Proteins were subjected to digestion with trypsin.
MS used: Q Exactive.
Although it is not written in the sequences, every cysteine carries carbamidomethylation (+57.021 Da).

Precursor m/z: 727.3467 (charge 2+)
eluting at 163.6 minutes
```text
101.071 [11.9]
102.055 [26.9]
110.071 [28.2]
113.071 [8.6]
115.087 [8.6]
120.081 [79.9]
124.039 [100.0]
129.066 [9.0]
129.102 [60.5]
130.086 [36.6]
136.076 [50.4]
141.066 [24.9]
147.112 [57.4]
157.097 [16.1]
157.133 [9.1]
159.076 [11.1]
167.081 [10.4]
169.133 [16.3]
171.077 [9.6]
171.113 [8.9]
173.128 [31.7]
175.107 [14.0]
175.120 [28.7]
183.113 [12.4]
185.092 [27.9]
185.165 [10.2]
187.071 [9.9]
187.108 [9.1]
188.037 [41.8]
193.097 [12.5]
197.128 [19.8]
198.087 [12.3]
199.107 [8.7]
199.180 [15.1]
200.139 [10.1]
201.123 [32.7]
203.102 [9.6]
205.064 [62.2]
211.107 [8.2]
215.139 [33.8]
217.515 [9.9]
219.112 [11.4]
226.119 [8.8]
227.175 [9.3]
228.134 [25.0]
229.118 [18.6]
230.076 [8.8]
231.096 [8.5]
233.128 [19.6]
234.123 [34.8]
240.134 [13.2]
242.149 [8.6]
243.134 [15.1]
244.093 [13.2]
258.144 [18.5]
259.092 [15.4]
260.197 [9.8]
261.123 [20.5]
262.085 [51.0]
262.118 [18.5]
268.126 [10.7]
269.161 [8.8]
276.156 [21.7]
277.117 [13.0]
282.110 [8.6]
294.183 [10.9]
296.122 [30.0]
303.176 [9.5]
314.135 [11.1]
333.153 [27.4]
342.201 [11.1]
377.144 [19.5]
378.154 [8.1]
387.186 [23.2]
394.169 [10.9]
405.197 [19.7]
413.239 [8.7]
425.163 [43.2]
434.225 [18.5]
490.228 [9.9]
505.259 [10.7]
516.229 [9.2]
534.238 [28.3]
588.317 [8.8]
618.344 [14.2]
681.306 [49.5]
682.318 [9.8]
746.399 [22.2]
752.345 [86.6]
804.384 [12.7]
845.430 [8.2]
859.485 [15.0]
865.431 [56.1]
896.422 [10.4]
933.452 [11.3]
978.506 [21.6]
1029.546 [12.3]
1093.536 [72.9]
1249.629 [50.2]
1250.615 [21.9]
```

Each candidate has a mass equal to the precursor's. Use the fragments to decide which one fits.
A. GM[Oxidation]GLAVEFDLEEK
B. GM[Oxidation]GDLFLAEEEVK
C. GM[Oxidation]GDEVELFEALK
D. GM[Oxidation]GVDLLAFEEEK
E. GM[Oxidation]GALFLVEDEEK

Answer: D

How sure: 99%
Annotation: 752.345 y6; 120.081 immonium F; 1093.536 y9; 205.064 b2; 129.102 y1-H2O; 147.112 y1; 865.431 y7; 262.085 b3; 1249.629 y11; 681.306 y5; 130.086 y1-NH3; 534.238 y4; 102.055 immonium E; 141.066 b2-CH4SO; 387.186 y3-H2O; 276.156 y2; 978.506 y8; 405.197 y3; 258.144 y2-H2O; 198.087 b3-CH4SO; 342.201 DLL internal; 516.229 y4-H2O; 413.239 DLLA internal